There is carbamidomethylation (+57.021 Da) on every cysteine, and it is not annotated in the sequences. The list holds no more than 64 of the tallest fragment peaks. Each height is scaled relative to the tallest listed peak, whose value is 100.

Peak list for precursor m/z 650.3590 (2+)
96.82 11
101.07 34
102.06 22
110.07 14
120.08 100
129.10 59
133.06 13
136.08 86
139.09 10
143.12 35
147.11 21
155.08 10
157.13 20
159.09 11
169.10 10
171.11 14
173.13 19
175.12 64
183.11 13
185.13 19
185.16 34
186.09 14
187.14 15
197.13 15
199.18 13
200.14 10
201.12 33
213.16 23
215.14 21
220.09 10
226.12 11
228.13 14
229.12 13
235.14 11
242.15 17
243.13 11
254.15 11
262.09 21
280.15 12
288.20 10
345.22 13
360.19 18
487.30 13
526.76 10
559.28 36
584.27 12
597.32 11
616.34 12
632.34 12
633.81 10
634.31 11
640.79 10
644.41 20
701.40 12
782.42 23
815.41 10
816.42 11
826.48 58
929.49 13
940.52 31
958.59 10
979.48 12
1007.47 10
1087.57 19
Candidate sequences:
1) LVM(+15.99)NPLEAAGLR | 99%
Modifications: oxidation on M3 | Elemental formula: C56H98N16O17S | Monoisotopic mass: 1298.7017 Da | Share of listed intensity explained: 24% | Backbone bonds with an ion: 8 of 11 | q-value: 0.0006
Peaks accounted for:
m/z 175.12: y1
m/z 288.20: y2
m/z 345.22: y3
m/z 487.30: y5
m/z 616.34: y6
m/z 826.48: y8
m/z 940.52: y9
m/z 213.16: b2
m/z 360.19: b3
m/z 185.16: a2
m/z 242.15: internal AGL
m/z 102.06: Imm-E

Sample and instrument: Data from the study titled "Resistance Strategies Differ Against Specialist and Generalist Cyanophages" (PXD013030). Conditions of this sample: organism: Synechococcus; treatment: cyanophage infection. Proteins were subjected to digestion with trypsin. Setup: Q Exactive, HCD.